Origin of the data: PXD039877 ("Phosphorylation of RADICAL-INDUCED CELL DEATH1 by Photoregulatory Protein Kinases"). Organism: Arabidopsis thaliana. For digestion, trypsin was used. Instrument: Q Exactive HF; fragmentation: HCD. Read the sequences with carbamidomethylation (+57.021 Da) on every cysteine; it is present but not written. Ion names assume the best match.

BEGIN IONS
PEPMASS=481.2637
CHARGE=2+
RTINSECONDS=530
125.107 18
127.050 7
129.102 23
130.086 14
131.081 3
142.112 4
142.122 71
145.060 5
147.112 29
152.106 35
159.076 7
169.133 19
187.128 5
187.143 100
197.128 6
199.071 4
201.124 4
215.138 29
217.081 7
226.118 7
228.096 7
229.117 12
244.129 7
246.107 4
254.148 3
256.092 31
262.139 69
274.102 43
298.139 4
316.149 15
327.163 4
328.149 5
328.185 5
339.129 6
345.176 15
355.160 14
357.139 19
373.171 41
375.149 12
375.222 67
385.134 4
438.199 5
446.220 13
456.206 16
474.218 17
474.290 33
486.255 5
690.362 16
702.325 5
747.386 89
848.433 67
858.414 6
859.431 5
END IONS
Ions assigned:
187.14 → a2
747.39 → y7
262.14 → y2
375.22 → y3
848.43 → y8
274.10 → internal GSE
373.17 → internal GSEV
474.29 → y4
256.09 → internal GSE-18
215.14 → b2
147.11 → y1
129.10 → y1-18
690.36 → y6
316.15 → internal SEV
130.09 → y1-17
229.12 → internal EV
375.15 → internal TGSE
159.08 → internal TG
127.05 → internal GS-18
217.08 → internal SE
244.13 → y2-18
228.10 → internal TGS-18
197.13 → b2-18
328.19 → internal VLD
145.06 → internal GS
246.11 → internal TGS
201.12 → internal EV-28
199.07 → internal SE-18
298.14 → internal SEV-18
254.15 → b3-18
131.08 → internal TG-28
Top hit: LTGSEVLDK - almost certain
Modified residues: none; Explained intensity: 72%; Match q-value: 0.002